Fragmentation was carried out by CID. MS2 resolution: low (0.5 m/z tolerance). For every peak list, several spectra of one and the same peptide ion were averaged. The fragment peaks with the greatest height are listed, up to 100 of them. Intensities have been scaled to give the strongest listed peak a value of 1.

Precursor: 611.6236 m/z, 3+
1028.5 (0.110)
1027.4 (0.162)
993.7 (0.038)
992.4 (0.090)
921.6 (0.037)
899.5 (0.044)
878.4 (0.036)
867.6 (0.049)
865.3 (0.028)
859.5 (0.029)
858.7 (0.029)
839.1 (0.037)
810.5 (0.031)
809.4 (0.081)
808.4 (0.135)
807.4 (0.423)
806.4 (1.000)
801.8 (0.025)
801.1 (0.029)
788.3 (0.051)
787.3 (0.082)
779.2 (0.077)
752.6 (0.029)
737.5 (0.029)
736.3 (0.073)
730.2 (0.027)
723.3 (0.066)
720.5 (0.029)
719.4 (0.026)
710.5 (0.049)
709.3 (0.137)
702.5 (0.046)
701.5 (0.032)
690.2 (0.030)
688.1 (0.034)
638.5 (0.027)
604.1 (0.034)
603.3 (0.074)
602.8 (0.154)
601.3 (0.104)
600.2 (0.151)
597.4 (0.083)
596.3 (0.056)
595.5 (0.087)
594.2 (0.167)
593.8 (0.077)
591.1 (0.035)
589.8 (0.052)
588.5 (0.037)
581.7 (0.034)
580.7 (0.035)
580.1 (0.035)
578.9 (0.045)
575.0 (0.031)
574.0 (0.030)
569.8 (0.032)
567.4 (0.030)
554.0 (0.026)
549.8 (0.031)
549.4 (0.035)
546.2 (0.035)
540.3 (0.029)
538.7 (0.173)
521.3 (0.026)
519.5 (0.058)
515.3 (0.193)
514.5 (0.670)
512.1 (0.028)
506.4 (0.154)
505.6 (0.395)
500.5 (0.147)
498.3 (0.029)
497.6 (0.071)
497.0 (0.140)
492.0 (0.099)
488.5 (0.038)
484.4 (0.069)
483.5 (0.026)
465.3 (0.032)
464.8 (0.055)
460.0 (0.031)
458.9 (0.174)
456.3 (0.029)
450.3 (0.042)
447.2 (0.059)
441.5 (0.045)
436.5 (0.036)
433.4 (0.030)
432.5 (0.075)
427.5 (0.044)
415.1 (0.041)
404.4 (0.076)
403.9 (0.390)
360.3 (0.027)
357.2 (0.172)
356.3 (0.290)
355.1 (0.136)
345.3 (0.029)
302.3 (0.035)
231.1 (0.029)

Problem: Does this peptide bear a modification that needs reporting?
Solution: No, there is none to report.

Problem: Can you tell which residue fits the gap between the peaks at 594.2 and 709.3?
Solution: The gap amounts to 115.1; the matching residue is aspartate (D) at residue mass 115.0.

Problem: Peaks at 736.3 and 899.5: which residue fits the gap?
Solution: The residue mass of tyrosine (Y) is 163.1, which matches the gap of 163.2.

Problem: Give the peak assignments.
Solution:
- 447.2: y4
- 594.2: y5
- 709.3: y6
- 806.4: y7
- 403.9: y7^2+
- 736.3: b7
- 899.5: b8
- 1027.4: b9
- 514.5: b9^2+
- 458.9: y8-H2O^2+
- 597.4: y10-H2O^2+
- 355.1: b4-NH3 or y6^2+
- 505.6: b9-H2O^2+ or b9-NH3^2+
- 807.4: y7 13C
- 1028.5: b9 13C

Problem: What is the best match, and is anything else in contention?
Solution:
  VGSQHLNYQPDFGENK (prob. 99%)

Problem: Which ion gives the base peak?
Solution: You are looking at y7 at m/z 806.4, which corresponds to the last 7 residues (PDFGENK), charge 1+.

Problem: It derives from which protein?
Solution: Vitellogenin-1 (VTG1, P87498), residues 13 to 28.

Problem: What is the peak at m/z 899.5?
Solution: The identity of the m/z 899.5 peak is b8: the first 8 residues (VGSQHLNY), charge 1+.